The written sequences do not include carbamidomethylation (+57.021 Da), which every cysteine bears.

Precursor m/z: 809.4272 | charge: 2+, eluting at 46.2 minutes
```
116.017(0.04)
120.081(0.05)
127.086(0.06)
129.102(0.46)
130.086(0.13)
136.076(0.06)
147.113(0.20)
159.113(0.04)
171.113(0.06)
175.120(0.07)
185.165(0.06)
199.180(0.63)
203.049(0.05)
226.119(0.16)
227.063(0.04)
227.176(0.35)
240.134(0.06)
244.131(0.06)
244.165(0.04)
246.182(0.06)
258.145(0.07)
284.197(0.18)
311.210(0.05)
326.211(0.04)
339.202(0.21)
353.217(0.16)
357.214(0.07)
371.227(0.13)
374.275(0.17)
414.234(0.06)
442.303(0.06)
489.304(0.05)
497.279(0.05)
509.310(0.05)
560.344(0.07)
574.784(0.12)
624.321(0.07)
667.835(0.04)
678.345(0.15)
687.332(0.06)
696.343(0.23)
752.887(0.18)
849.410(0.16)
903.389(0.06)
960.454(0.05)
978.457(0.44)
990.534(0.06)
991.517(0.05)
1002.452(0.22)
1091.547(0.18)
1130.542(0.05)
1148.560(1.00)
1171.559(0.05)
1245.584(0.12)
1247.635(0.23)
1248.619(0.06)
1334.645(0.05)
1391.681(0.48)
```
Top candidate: ILGSVGIECEADKVK - 0.99
PTMs: only the fixed ones
Precursor error: -2.8 ppm
Intensity explained: 78%
Backbone bonds with an ion: 13 of 14
Neutral mass: 1616.840 Da
Order not fixed by the main ion series: C9-E10
Labelled peaks:
1148.560 y10
199.180 a2
1391.681 y13
129.102 y1-H2O
978.457 y8
227.176 b2
696.343 y13(2+)
1247.635 y11
147.113 y1
1091.547 y9
284.197 b3
752.887 y14(2+)
374.275 y3
849.410 y7
353.217 b4-H2O
371.227 b4
130.086 y1-NH3
574.784 y10(2+)
357.214 int LGSV
560.344 y5
258.145 int LGS
624.321 y11(2+)
171.113 int LG
246.182 y2
414.234 int ADKV
244.131 int DK
240.134 int LGS-H2O
687.332 y13-H2O(2+)
509.310 b6-H2O
960.454 y8-H2O
1334.645 y12
489.304 y4
1130.542 y10-H2O
667.835 y12(2+)

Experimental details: Species sampled: Dreissena polymorpha. Digest: trypsin. These spectra were measured on Q Exactive HF.